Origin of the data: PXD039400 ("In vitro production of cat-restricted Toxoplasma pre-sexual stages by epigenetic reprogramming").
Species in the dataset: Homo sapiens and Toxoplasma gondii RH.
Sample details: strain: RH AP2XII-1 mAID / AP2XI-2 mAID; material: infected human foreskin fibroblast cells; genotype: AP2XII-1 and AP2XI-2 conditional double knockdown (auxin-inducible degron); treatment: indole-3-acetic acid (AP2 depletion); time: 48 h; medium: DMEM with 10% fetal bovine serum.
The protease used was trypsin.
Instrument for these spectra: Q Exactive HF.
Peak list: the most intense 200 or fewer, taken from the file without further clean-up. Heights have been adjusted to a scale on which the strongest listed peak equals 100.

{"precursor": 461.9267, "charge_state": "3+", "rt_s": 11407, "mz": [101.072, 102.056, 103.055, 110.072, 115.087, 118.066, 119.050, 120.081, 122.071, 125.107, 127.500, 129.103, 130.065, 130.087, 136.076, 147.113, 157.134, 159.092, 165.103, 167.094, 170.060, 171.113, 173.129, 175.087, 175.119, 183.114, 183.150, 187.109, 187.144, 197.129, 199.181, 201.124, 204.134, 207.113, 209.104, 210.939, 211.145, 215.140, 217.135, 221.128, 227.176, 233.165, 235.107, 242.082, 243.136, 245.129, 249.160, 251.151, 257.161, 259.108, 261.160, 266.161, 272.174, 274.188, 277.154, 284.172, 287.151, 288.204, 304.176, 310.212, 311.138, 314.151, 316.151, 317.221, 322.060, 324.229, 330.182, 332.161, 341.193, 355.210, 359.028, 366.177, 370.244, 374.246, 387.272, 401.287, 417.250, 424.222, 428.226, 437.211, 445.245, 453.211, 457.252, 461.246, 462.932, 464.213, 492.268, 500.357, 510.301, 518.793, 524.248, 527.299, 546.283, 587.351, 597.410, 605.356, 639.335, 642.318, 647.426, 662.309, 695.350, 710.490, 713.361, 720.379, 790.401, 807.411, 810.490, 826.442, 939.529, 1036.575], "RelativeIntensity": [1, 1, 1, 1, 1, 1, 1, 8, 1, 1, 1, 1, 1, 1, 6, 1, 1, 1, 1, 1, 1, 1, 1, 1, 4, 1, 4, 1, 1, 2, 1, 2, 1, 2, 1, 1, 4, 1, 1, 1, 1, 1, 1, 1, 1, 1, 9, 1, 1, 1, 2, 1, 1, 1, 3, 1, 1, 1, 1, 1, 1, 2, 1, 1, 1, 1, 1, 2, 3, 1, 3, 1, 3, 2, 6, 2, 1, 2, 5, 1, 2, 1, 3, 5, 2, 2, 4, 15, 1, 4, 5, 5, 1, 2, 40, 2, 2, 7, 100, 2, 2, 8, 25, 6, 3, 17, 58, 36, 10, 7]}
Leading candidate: ISFPLLADVSH[+57.0215]K
Reliability: 0.65
Precursor neutral mass: 1382.758 Da
Interpreted peaks: 147.113: y1, 341.193: y2, 428.226: y3, 527.299: y4, 642.318: y5, 713.361: y6, 826.442: y7, 939.529: y8, 1036.575: y9, 518.793: y9++, 201.124: b2, 445.245: b4, 129.103: y1-H2O, 130.087: y1-NH3, 695.350: y6-H2O, 183.114: b2-H2O, 330.182: b3-H2O, 173.129: a2, 417.250: a4, 314.151: int. SFP-H2O, 324.229: int. PLL, 332.161: int. SFP, 110.072: imm. H, 120.081: imm. F